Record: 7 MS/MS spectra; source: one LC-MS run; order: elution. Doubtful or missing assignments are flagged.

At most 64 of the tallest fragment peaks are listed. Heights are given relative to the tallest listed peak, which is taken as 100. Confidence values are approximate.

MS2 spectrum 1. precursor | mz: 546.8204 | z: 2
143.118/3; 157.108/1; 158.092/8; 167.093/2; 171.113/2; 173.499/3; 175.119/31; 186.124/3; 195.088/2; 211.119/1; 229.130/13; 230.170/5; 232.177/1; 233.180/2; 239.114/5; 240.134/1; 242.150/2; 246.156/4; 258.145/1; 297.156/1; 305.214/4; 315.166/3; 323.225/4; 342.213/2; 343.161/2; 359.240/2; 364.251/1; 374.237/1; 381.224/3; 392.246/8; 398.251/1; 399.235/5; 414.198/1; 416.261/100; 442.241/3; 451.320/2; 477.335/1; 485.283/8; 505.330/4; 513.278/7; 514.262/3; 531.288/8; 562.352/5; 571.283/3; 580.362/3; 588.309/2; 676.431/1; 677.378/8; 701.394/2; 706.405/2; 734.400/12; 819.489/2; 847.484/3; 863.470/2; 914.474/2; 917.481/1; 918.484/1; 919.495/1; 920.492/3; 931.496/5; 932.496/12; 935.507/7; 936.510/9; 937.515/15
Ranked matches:
  [TMTpro]-SIGDGLAR: 50%
  [TMTpro]-SIGDLGAR: 25%
  anything else: 25%
Two adjacent residues could be the other way round.
Annotation (best match):
int. IG-28	143.118
y1-18	157.108
y1-17	158.092
int. IG	171.113
y1	175.119
y2-17	229.130
int. GLA	242.150
y2	246.156
whole tag	305.214
y3-17	342.213
int. IGDG	343.161
y3	359.240
a1	364.251
b1	392.246
y4-18	398.251
y4-17	399.235
y4	416.261
a2	477.335
b2	505.330
y5-18	513.278
y5-17	514.262
y5	531.288
b3	562.352
y6-17	571.283
y6	588.309
b4	677.378
y7	701.394
a5	706.405
b5	734.400
a6	819.489
b6	847.484

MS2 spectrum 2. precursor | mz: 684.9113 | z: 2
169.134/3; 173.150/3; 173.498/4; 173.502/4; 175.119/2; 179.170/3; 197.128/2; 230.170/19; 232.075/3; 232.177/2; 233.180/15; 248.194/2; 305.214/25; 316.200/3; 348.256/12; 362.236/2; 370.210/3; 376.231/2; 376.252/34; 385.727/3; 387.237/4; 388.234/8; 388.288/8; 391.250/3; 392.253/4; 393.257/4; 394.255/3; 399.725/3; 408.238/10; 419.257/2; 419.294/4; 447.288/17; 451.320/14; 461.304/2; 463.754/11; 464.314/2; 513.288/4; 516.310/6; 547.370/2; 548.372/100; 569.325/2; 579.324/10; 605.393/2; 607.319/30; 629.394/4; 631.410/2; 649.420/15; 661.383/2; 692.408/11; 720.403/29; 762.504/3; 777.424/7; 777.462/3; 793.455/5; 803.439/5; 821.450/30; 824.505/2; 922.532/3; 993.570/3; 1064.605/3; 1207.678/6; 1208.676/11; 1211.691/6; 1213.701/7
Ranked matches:
  [TMTpro]-AAC[Carbamidomethyl]LTPK[TMTpro]: 99%
Formula: C48[13C]14H107N11[15N]4O16S
Matched intensity: 64%
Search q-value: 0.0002
Protein's organism: Rattus norvegicus
Annotation:
int. AC[Carbamidomethyl]	232.075
whole tag	305.214
a1	348.256
b1	376.252
a2	419.294
b2	447.288
y1	451.320
y2	548.372
a3	579.324
b3	607.319
y3-18	631.410
y3	649.420
a4	692.408
b4	720.403
y4	762.504
a5	793.455
b5-18	803.439
b5	821.450
y5	922.532
y6	993.570

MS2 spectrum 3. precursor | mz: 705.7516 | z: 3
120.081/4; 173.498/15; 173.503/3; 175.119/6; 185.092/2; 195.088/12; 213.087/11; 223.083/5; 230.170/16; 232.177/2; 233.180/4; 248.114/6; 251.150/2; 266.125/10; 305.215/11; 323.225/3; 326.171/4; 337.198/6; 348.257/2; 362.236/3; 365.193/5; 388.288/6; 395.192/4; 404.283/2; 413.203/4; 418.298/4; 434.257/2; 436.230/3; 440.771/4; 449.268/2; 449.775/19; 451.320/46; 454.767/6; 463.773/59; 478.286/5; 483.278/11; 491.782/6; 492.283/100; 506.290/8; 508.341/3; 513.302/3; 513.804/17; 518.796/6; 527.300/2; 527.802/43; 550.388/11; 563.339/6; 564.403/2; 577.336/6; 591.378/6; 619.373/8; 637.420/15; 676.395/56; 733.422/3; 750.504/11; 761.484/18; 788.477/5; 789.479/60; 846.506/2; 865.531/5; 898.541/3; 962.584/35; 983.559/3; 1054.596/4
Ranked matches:
  [TMTpro]-GSGIGLHGAVPDLSVK[TMTpro]: 99%
Formula: C82[13C]14H161N21[15N]4O27
Matched intensity: 77%
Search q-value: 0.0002
Protein's organism: Rattus norvegicus
Annotation:
int. PD-28	185.092
int. HG	195.088
int. PD	213.087
int. LH	251.150
int. HGA	266.125
whole tag	305.215
int. PDL	326.171
b1	362.236
int. GLHG	365.193
int. PDLS	413.203
b2	449.268
y1	451.320
b7-18^2+	454.767
b7^2+	463.773
b8-18^2+	483.278
b8^2+	492.283
b3	506.290
b9-18^2+	518.796
b9^2+	527.802
y2	550.388
b10^2+	577.336
a4	591.378
b4	619.373
y3	637.420
b5	676.395
y4	750.504
a6	761.484
b6	789.479
y5	865.531
y6	962.584
b8	983.559
b9	1054.596

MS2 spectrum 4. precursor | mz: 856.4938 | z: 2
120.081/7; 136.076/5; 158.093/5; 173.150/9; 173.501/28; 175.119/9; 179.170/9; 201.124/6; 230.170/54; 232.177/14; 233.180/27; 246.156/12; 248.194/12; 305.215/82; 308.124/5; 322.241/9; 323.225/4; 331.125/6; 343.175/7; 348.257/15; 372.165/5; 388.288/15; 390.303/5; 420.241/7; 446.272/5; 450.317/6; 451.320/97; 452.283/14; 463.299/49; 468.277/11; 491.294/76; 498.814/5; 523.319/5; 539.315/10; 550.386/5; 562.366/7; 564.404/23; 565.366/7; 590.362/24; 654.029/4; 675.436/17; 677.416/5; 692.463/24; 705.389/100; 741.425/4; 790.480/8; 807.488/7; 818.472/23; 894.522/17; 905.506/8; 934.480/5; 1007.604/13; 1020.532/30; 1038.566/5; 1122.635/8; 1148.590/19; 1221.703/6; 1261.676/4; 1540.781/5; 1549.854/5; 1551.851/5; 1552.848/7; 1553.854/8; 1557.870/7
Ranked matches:
  [TMTpro]-WVDISDQLK[TMTpro]: 99%
Formula: C66[13C]14H128N14[15N]4O22
Matched intensity: 62%
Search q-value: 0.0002
Protein's organism: Rattus norvegicus
Annotation:
int. IS	201.124
whole tag	305.215
int. SDQ	331.125
y1	451.320
a1	463.299
b1	491.294
a2	562.366
y2	564.404
b2	590.362
y3-17	675.436
y3	692.463
b3	705.389
a4	790.480
y4	807.488
b4	818.472
y5	894.522
b5	905.506
y6	1007.604
b6	1020.532
y7	1122.635
b7	1148.590
y8	1221.703
b8	1261.676

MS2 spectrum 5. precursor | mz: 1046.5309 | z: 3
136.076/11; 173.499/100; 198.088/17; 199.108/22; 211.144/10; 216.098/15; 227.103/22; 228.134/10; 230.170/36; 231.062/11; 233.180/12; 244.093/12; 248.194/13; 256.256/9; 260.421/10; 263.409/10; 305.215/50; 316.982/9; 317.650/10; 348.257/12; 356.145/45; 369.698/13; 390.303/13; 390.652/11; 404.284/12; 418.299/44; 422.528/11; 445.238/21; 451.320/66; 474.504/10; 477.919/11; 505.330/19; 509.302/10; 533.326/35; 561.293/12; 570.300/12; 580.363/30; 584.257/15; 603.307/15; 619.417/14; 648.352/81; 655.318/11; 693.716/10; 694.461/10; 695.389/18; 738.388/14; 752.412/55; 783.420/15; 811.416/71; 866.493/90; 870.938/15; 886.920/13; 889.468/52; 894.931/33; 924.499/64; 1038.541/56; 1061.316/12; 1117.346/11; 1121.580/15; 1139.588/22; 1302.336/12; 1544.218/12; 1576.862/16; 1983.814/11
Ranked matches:
  [TMTpro]-LDDYLNTPLPEEIDTNTHGDEK[TMTpro]: 99%
Formula: C124[13C]14H215N29[15N]4O49
Matched intensity: 62%
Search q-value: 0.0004
Protein's organism: Rattus norvegicus
Annotation:
imm. Y	136.076
int. NT-18	198.088
int. TP	199.108
int. PL	211.144
int. NT	216.098
int. PE	227.103
int. LN	228.134
int. DD	231.062
whole tag	305.215
int. PEE	356.145
a1	390.303
b1	418.299
y5^2+	445.238
y1	451.320
a2	505.330
b2	533.326
y2	580.363
int. PEEID	584.257
y8^2+	603.307
b3	648.352
y3	695.389
y4	752.412
a4	783.420
b4	811.416
y5	889.468
y13^2+	894.931
b5	924.499
b6	1038.541
b7-18	1121.580
b7	1139.588

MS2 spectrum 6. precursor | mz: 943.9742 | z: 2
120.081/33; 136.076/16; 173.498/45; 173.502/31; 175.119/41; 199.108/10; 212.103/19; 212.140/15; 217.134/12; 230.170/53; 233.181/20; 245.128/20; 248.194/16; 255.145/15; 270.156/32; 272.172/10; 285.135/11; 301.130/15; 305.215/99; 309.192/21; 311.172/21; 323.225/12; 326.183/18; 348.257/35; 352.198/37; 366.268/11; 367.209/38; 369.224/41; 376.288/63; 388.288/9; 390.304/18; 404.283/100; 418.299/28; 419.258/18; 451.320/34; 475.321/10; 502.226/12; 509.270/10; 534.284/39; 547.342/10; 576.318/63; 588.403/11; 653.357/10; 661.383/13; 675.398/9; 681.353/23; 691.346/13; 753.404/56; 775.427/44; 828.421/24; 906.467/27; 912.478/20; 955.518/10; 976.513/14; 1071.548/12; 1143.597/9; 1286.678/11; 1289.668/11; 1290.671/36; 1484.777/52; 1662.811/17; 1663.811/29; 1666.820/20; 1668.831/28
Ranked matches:
  [TMTpro]-NDFFLEGPFM[Oxidation]PPR: 99%
Formula: C82[13C]7H128N18[15N]2O23S
Matched intensity: 27%
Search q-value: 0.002
Annotation:
imm. F	120.081
y1	175.119
y2-17	255.145
y2	272.172
whole tag	305.215
y3-17	352.198
y3	369.224
b1	419.258
b2	534.284
a3	653.357
b3	681.353
y7-64	753.404
b4	828.421
y11-64	1289.668

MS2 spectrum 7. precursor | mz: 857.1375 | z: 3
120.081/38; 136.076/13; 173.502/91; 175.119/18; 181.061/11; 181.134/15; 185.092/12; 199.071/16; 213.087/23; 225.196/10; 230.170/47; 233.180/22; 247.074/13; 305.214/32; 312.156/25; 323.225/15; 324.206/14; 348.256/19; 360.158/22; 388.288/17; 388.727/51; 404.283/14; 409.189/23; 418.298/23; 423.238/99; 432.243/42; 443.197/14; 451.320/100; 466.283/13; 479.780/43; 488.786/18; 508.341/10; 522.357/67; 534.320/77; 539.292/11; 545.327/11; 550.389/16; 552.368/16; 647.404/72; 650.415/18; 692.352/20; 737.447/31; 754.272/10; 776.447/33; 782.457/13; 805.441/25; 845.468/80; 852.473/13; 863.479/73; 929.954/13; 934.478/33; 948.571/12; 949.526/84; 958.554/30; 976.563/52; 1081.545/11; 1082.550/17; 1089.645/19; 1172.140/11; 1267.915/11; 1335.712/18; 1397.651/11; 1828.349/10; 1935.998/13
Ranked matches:
  [TMTpro]-GTALESLIMDITAPDSQAK[TMTpro]: 99%
Formula: C99[13C]14H191N23[15N]4O37S
Matched intensity: 48%
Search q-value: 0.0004
Protein's organism: Rattus norvegicus
Annotation:
int. PD-28	185.092
int. PD	213.087
int. MD	247.074
whole tag	305.214
int. IMD	360.158
y1	451.320
y2	522.357
b3	534.320
b4	647.404
y3	650.415
y4	737.447
b5	776.447
b6-18	845.468
y5	852.473
b6	863.479
a7	948.571
y6	949.526
b7-18	958.554
b7	976.563
b8	1089.645
b10	1335.712

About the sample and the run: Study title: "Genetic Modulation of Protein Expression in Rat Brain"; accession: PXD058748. The analysed material came from Rattus norvegicus. The sample: material: whole brain. Digestion: trypsin. The measurements used Orbitrap Fusion as the mass spectrometer and HCD for fragmentation.